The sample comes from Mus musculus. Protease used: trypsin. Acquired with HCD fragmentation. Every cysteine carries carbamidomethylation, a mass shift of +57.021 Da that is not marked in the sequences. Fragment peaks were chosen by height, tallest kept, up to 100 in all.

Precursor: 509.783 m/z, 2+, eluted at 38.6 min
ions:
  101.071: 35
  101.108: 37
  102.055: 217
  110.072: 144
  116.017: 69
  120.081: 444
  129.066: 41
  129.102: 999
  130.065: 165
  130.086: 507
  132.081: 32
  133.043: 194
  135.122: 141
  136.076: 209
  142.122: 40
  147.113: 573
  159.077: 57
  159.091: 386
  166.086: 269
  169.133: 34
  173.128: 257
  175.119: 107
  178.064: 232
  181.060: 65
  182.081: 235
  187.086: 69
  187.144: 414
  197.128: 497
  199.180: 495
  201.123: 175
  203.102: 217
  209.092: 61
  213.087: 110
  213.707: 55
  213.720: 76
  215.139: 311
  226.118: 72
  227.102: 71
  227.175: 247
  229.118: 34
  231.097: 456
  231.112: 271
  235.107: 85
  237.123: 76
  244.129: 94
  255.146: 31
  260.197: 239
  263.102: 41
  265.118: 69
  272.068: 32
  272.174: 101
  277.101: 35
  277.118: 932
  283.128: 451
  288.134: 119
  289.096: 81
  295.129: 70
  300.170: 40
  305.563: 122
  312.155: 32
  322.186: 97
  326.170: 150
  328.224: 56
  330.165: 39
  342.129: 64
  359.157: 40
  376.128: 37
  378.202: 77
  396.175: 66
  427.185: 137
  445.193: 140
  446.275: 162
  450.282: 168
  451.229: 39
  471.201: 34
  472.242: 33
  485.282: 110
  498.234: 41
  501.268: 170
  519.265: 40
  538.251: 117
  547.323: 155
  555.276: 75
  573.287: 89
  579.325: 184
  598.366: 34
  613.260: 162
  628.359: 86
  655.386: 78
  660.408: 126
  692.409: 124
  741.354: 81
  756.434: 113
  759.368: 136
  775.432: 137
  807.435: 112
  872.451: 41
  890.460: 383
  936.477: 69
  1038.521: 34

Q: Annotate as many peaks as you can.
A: 147.113 = y1 | 260.197 = y2 | 446.275 = y3 | 547.323 = y4 | 660.408 = y5 | 775.432 = y6 | 890.460 = y7 | 244.129 = b2 | 359.157 = b3 | 472.242 = b4 | 573.287 = b5 | 759.368 = b6 | 872.451 = b7 | 129.102 = y1-H2O | 130.086 = y1-NH3 | 226.118 = b2-H2O | 227.102 = b2-NH3 | 342.129 = b3-NH3 | 555.276 = b5-H2O | 741.354 = b6-H2O | 101.108 = a1 | 501.268 = p-NH3++ | 312.155 = internal DLT-H2O | 330.165 = internal DLT | 445.193 = internal DDLT | 159.091 = imm. W

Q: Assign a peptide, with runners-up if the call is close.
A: KDDLTWLK (0.99)

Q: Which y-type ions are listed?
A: y1, y2, y3, y4, y5, y6 and y7.

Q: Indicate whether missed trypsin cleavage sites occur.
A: 1 left uncut: after K1.

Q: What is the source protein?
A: Nebulin (Neb, A0A571BF58), residues 5569 to 5576.

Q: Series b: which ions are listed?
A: b2, b3, b4, b5, b6 and b7.